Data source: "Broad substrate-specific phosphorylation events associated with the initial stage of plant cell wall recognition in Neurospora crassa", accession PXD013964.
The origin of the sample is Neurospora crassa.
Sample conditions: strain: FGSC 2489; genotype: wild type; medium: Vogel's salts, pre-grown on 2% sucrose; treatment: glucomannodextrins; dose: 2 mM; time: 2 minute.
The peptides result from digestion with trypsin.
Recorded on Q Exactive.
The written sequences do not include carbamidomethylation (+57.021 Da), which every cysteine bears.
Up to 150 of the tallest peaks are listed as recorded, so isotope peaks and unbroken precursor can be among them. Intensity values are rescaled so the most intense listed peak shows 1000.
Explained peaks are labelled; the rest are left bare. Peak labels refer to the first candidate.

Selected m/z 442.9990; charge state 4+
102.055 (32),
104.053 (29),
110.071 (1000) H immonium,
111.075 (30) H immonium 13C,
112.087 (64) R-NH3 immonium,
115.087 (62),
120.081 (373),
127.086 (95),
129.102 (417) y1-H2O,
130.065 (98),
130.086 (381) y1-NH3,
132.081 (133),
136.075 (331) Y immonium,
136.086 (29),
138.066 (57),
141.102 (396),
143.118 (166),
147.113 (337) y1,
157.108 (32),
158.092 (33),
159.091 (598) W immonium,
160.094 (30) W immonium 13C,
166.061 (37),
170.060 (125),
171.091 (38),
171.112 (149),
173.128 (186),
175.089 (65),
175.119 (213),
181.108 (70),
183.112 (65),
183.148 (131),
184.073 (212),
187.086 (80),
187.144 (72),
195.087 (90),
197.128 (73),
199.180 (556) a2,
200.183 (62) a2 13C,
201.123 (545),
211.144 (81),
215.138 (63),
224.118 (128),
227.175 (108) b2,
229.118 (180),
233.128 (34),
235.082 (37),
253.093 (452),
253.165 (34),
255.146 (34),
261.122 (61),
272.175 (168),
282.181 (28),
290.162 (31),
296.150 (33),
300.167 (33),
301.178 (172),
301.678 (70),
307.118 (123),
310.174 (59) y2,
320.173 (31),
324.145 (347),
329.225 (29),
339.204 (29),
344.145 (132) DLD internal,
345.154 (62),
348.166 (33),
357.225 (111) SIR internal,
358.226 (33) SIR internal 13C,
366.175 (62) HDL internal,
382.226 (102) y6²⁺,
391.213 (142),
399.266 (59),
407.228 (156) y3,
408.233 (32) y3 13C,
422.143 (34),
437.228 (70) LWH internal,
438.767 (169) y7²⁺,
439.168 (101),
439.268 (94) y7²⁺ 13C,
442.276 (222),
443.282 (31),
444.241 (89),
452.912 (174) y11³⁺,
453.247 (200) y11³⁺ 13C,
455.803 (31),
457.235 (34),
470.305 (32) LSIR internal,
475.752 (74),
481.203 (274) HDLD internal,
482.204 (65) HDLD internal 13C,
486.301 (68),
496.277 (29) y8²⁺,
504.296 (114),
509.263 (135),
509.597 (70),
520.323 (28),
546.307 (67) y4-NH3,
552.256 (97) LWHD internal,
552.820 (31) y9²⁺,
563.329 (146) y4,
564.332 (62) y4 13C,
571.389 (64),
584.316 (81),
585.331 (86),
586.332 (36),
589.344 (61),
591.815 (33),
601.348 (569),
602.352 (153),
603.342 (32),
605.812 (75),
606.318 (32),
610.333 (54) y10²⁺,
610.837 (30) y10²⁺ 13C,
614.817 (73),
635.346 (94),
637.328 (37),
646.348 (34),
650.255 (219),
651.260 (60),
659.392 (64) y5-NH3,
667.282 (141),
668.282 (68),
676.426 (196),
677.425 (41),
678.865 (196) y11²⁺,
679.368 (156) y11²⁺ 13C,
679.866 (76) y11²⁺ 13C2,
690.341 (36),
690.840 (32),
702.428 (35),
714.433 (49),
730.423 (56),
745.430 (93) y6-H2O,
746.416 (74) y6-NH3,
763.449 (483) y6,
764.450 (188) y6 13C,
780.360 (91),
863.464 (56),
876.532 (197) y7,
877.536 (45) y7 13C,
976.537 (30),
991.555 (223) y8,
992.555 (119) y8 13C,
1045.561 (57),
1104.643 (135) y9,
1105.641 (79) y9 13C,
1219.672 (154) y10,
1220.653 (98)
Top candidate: LLWHDLDLSIRPYK [high]
PTMs: none | Formula: C84H129N21O21 | Intensity explained: 46% | Cleavages seen: 11 of 13 | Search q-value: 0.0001 | Protein's organism: Neurospora crassa